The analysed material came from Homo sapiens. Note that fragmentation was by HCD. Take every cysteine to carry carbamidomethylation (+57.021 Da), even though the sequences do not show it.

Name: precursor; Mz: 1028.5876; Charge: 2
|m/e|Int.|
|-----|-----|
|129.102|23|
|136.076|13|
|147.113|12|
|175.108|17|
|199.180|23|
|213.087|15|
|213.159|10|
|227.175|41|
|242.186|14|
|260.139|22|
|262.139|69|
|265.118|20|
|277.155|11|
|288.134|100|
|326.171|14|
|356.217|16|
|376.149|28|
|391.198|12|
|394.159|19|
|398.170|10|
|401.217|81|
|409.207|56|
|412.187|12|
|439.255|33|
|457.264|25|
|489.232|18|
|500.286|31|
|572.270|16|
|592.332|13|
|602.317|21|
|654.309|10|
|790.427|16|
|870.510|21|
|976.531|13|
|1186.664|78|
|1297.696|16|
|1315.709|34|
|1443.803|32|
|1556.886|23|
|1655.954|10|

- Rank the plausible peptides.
  1. TWIVLKEPISVSSEQVLK | 0.99

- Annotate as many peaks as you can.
  147.113 y1, 790.427 y7, 976.531 y9, 1186.664 y11, 1315.709 y12, 1443.803 y13, 1556.886 y14, 1655.954 y15, 288.134 b2, 401.217 b3, 500.286 b4, 870.510 b7, 129.102 y1-H2O, 242.186 y2-H2O, 1297.696 y12-H2O, 260.139 a2, 213.159 int IV

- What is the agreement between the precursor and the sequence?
  That is an error of -0.5 ppm, since the calculated m/z is 1028.5881.

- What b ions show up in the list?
  b2, b3, b4 and b7.